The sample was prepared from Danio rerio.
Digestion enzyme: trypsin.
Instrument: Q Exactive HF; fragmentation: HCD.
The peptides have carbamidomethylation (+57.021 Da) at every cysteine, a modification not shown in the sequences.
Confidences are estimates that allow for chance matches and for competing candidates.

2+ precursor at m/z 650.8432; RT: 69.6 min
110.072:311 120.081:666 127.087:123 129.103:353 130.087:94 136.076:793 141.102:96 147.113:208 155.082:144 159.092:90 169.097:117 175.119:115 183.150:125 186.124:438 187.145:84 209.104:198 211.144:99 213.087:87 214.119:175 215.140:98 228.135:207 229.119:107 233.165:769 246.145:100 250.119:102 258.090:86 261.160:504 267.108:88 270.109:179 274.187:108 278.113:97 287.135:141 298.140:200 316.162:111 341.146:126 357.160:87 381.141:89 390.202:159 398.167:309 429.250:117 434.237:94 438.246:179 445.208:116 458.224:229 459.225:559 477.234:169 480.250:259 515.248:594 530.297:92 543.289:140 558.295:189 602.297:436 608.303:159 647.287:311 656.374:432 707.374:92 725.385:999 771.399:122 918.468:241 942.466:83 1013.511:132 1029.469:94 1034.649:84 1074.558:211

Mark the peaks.
y2 (246.145); y4 (458.224); y5 (515.248); y7 (725.385); b2 (261.160); b3 (390.202); b4 (477.234); y2-H2O (228.135); y2-NH3 (229.119); y7-H2O (707.374); b4-H2O (459.225); b5-H2O (558.295); a2 (233.165); internal-GPD (270.109); internal-PDQ (341.146); internal-GPDQ (398.167); internal-PIGPDQ (608.303); imm. F (120.081)

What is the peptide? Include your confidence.
FIESVPIGPDQV [99%]

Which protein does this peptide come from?
Uncharacterized protein col6a3 isoform X1 (col6a3, A0AC58GGD6), residues 257 to 268.